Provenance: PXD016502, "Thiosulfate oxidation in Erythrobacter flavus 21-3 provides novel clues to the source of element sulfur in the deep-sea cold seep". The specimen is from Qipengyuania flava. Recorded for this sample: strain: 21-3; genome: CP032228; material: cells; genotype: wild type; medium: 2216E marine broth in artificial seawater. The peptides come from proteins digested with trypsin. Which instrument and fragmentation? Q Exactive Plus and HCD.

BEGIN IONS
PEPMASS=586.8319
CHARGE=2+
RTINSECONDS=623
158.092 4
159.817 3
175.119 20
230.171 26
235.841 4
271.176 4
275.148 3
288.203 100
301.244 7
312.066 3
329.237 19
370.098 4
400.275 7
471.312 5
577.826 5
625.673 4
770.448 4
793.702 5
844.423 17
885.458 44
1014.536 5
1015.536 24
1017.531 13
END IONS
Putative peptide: [TMT6plex]-VAAGQNDLR, 0.99
Modified residues: a TMT 6/10/11-plex tag on the N-terminus
Bond coverage: 5 of 8
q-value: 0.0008
Peak assignments:
158.092: y1-NH3
175.119: y1
230.171: cleaved tag
271.176: y2-NH3
288.203: y2
301.244: a1
329.237: b1
400.275: b2
471.312: b3
577.826: parent-H2O^2
844.423: y8
885.458: b7